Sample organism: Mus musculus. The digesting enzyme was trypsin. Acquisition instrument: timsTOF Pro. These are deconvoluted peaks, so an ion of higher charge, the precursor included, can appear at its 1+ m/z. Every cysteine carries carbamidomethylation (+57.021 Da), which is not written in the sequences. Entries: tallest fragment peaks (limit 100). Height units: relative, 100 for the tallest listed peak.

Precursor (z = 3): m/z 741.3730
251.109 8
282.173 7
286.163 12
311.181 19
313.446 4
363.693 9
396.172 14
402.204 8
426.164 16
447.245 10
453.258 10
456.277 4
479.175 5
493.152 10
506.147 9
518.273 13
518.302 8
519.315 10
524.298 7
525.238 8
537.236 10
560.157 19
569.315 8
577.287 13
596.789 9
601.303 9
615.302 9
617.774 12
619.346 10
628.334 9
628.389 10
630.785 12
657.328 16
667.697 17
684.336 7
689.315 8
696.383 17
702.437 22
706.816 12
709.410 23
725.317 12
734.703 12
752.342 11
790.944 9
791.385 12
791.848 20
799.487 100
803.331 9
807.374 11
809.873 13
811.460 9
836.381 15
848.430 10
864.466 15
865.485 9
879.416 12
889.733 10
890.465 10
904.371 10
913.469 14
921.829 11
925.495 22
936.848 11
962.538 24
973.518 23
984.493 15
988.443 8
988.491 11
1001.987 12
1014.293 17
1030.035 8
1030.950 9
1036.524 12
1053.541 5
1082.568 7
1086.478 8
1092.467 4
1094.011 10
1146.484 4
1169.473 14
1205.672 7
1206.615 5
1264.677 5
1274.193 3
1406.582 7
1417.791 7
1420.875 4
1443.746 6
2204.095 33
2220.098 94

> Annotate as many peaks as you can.
518.302 (y4) | 702.437 (y6 +LA) | 799.487 (y7 +P) | 962.538 (y8 +Y) | 1205.672 (y10 +DK) | 709.410 (y12++ +VL) | 790.944 (y13++ +Y) | 864.466 (y14++ +F) | 1030.035 (y17++ +DTD) | 904.371 (b7) | 630.785 (b10++ +LDK) | 913.469 (y15-NH3++) | 752.342 (b12-NH3++) | 426.164 (int. DFY) | 479.175 (int. DTDF) | 525.238 (int. DFYV)

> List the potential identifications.
YDTDFYVLDKYPLAVRPF
Confidence: 99%